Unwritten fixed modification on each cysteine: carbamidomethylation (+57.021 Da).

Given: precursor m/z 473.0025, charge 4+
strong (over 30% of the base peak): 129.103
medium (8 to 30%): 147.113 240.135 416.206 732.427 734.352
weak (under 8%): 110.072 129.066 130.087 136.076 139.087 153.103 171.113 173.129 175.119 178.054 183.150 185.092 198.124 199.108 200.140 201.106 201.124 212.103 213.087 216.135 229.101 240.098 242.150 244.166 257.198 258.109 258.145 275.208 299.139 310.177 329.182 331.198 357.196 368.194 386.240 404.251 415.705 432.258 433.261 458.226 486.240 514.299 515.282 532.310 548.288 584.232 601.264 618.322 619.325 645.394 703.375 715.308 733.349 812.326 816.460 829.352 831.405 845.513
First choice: SKPMKEDNNLSLQEKK (confidence 99%)
Mods: none
Chemical formula: C79H137N23O28S
Calculated mass: 1887.9724 Da
Explained intensity: 57%
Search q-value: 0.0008
Neutral mass: 1887.981 Da
Residues whose order the peaks leave open: S1-K2, P3-N9
Peak labels: y1 +K 147.11 | y2 +K 275.21 | y3 +E 404.25 | y4 +Q 532.31 | y5 +L 645.39 | y6 +S 732.43 | y7 +L 845.51 | b2 +SK 216.14 | y1-H2O 129.10 | y1-NH3 130.09 | y2-H2O 257.20 | y3-H2O 386.24 | y4-H2O 514.30 | y4-NH3 515.28 | y4-NH3(2+) 258.15 | b2-H2O 198.12 | b2-NH3 199.11 | int(SLQ) 329.18 | int(KPM) 357.20 | int(SLQE) 458.23 | int(PMKE) 486.24 | int(PMKED) 601.26 | int(PMKEDN) 715.31

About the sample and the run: Material from Mus musculus was analysed. Recorded for this sample: strain: C57BL/6J; material: isolated lung alveolar type 2 cells; genotype: Sftpc I73T knock-in (I73T/CreERT). Protease for the digest: trypsin. Acquisition details: instrument Q Exactive HF, fragmentation HCD.